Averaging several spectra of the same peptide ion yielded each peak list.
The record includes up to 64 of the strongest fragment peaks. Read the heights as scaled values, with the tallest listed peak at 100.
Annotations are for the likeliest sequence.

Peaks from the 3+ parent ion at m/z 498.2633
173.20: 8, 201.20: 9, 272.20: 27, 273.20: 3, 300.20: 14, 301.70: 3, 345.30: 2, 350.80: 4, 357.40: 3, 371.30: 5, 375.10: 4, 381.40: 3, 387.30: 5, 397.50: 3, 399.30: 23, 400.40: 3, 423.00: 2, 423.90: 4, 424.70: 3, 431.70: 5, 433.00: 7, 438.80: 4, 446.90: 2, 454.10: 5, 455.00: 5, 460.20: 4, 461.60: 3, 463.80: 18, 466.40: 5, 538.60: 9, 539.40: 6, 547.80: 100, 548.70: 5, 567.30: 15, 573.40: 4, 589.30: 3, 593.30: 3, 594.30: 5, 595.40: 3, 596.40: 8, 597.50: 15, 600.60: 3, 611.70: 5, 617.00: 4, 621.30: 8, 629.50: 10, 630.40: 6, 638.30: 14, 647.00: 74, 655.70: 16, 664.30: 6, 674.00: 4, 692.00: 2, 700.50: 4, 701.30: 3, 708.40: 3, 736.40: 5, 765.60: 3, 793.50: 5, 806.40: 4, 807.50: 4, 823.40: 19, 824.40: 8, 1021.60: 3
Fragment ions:
272.20: y2
387.30: y3
629.50: y5
700.50: y6
463.80: y8²⁺
547.80: y10²⁺
597.50: y11²⁺
647.00: y12²⁺
201.20: b2
300.20: b3
399.30: b4
567.30: b6
664.30: b7
793.50: b8
173.20: a2
638.30: y12-NH3²⁺ or y12-H2O²⁺
400.40: b4 isotope
Peptide matches:
* SIVVPAPEAQNDPR (99%)
Formula: C64H105N19O22
Protein match: Hexitol phosphatase B (hxpB, P77247)
Species: Escherichia coli
Order not shown by the fragments: S1-I2, P5-A6, Q10-N11, P13-R14

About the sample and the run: Derived from Escherichia coli. Peptides were fragmented with CID. MS2 resolution: low (0.5 m/z tolerance).